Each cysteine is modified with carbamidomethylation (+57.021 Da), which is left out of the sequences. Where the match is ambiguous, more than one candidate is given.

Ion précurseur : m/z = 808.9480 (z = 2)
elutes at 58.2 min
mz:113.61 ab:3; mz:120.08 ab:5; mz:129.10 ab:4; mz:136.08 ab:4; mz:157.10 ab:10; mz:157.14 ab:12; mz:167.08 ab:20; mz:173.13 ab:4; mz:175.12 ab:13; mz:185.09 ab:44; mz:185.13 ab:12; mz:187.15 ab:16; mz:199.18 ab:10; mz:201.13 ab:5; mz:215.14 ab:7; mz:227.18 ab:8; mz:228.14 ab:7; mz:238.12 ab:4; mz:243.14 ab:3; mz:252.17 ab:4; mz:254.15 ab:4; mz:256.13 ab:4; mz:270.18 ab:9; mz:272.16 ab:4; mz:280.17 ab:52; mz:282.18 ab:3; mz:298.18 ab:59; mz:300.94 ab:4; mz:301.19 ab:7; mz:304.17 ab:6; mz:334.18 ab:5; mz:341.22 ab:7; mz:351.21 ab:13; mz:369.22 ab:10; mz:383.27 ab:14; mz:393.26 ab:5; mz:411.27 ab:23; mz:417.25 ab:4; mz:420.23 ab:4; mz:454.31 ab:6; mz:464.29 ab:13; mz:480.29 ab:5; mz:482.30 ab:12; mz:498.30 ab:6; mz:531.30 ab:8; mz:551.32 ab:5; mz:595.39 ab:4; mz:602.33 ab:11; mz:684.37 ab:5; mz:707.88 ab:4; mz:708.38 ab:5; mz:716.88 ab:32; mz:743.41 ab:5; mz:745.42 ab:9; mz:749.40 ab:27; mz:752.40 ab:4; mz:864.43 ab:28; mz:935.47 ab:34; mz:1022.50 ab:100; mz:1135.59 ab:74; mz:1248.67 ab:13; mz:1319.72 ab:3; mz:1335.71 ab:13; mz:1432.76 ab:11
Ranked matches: {"IAPSILSADFANLER": "almost certain"}
Molecular formula: C72H117N19O23; Calculated mass: 1615.8570 Da; Precursor mass error: +15.1 ppm; Bond coverage: 14 of 14; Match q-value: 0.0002; Protein match: Ribulose-phosphate 3-epimerase (rpe, A0AAW9K3K8); Taxon: Carnobacterium maltaromaticum; Neutral mass: 1615.881 Da; Order taken from the database: none
Matched peaks: imm(F) (120.08), internal PS-CO (157.10), a2 (157.14), internal PS-H2O (167.08), internal SI-CO (173.13), y1 (175.12), internal PS (185.09), b2 (185.13), internal IL-CO (199.18), internal SI (201.13), internal LE-CO (215.14), internal IL (227.18), internal NL (228.14), internal APS-H2O (238.12), internal LE (243.14), internal LSA-H2O (254.15), internal APS (256.13), internal LSA (272.16), internal PSI-H2O (280.17), b3 (282.18), internal PSI (298.18), y2 (304.17), a4 (341.22), b4-H2O (351.21), b4 (369.22), internal PSIL (411.27), y3 (417.25), b5-H2O (464.29), b5 (482.30), internal PSILS (498.30), y4 (531.30), b6 (595.39), y5 (602.33), y13-H2O++ (707.88), y13-NH3++ (708.38), y13++ (716.88), y6 (749.40), y14++ (752.40), y7 (864.43), y8 (935.47), y9 (1022.50), y10 (1135.59), y11 (1248.67), y12 (1335.71), y13 (1432.76)

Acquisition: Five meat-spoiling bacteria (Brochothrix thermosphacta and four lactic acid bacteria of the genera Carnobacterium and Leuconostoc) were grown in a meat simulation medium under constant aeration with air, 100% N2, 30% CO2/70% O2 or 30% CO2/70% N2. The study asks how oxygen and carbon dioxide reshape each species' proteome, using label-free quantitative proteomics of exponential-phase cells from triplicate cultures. Recorded for this sample: material: bacterial cells; medium: meat simulation medium; time: exponential growth phase. The sample was digested using trypsin. Acquisition details: instrument Q Exactive HF-X, fragmentation HCD.